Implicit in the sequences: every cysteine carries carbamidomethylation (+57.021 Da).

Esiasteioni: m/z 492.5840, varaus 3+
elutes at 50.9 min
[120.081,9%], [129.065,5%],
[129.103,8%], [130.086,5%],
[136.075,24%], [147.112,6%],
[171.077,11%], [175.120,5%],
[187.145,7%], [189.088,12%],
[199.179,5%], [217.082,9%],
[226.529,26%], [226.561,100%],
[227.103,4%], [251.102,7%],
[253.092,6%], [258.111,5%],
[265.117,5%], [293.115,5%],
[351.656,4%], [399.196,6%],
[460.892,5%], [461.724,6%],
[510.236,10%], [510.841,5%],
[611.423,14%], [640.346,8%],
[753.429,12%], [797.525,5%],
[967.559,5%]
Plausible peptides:
1) TDYETLLIQHDK - 0.99
Formula: C65H102N16O23
Monoisotopic mass: 1474.7304 Da
Intensity explained: 30%
Precursor neutral mass: 1474.730 Da
Residues whose order the peaks leave open: T1-D2, Y3-E4, T5-L6, I8-Q9, H10-D11
Peak identities:
[120.081,9%] [unknown], [129.065,5%] [unknown],
[129.103,8%] [y1-H2O], [130.086,5%] [y1-NH3],
[136.075,24%] [Y immonium], [147.112,6%] [y1],
[171.077,11%] [unknown], [175.120,5%] [unknown],
[187.145,7%] [unknown], [189.088,12%] [a2],
[199.179,5%] [unknown], [217.082,9%] [b2],
[226.529,26%] [unknown], [226.561,100%] [unknown],
[227.103,4%] [unknown], [251.102,7%] [unknown],
[253.092,6%] [unknown], [258.111,5%] [unknown],
[265.117,5%] [unknown], [293.115,5%] [unknown],
[351.656,4%] [unknown], [399.196,6%] [y3],
[460.892,5%] [unknown], [461.724,6%] [unknown],
[510.236,10%] [y4-NH3], [510.841,5%] [unknown],
[611.423,14%] [unknown], [640.346,8%] [y5],
[753.429,12%] [y6], [797.525,5%] [unknown],
[967.559,5%] [y8]

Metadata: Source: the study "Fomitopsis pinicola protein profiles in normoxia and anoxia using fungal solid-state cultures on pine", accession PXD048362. The sample is from Fomitopsis pinicola. Proteolytic enzyme: trypsin. The experiment used Orbitrap Exploris 480 as its mass spectrometer.